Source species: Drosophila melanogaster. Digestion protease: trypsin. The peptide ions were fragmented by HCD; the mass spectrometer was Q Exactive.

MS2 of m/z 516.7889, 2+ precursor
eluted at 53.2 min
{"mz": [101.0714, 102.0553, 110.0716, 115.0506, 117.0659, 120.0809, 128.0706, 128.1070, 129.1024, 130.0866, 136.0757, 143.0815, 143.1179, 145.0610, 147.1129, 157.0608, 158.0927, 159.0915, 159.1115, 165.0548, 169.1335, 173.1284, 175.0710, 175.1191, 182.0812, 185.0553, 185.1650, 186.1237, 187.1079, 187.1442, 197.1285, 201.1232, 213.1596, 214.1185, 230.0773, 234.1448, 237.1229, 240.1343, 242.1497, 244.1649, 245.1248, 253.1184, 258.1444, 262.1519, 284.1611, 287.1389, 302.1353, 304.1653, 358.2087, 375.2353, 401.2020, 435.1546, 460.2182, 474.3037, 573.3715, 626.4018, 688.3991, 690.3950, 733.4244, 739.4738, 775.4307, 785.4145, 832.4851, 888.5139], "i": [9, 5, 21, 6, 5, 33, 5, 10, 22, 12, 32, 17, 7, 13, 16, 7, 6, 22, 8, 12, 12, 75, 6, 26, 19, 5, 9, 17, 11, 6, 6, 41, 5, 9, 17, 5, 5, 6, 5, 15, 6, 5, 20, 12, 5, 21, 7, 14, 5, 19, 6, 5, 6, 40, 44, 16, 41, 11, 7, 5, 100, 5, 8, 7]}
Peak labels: 175.1191 [y1], 262.1519 [y2], 375.2353 [y3], 474.3037 [y4], 573.3715 [y5], 688.3991 [y6], 775.4307 [y7], 888.5139 [y8], 145.0610 [b2], 258.1444 [b3], 158.0927 [y1-NH3], 245.1248 [y2-NH3], 358.2087 [y3-NH3], 240.1343 [b3-H2O], 117.0659 [a2], 302.1353 [int SDV], 401.2020 [int SDVV]
Best candidate: SGLSDVVLSR
P(correct): 99%
Modified residues: none
Formula: C43H77N13O16
Calculated mass: 1031.5611 Da
Precursor mass error: +2.1 ppm
Share of listed intensity explained: 37%
Backbone bonds with an ion: 8 of 9
Source protein: Epidermal growth factor receptor pathway substrate clone 15, isoform A (Eps-15, Q9W111)
Position in protein: 43-52
Taxon: Drosophila melanogaster
Neutral mass: 1031.563 Da
Residues the ladder does not order: S1-G2